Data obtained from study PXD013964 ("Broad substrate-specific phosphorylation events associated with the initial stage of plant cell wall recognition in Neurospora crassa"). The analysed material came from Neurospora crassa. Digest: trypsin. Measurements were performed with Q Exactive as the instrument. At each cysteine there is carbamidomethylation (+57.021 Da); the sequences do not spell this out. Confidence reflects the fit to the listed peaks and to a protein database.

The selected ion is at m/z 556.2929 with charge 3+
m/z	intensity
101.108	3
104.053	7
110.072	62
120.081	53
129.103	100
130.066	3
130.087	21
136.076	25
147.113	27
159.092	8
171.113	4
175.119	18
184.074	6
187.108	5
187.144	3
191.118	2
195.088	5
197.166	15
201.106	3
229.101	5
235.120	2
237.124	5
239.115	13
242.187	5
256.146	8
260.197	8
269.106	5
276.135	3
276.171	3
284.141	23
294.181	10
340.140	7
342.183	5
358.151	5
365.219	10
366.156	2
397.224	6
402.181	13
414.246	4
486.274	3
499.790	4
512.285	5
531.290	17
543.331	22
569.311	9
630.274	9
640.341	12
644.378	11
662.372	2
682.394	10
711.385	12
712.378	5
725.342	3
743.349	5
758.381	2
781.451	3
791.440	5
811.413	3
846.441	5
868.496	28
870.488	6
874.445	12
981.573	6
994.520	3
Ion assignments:
147.113 → y1 +K
260.197 → y2 +I
543.331 → y4 +PW
239.115 → b2 +HT
402.181 → b3 +Y
630.274 → b5 +PM
743.349 → b6 +L
129.103 → y1-H2O
130.087 → y1-NH3
242.187 → y2-H2O
725.342 → b6-H2O
342.183 → internal PML
397.224 → internal PWI
101.108 → imm K
104.053 → imm M
110.072 → imm H
136.076 → imm Y
159.092 → imm W
Best hit: HTYPMLLMHPWIK
Certainty: 99%
Close rivals: -
Theoretical neutral mass: 1665.8524 Da
Precursor mass error: +2.7 ppm
Matched intensity: 48%
Backbone bonds with an ion: 7 of 12
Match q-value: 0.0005
From protein: mitogen-activated protein kinase kinase (os-5, V5IQK3)
Residues: 586-598
Observed mass: 1665.857 Da
Stretches of unproven order: H1-T2, P4-M5, L7-H9, P10-W11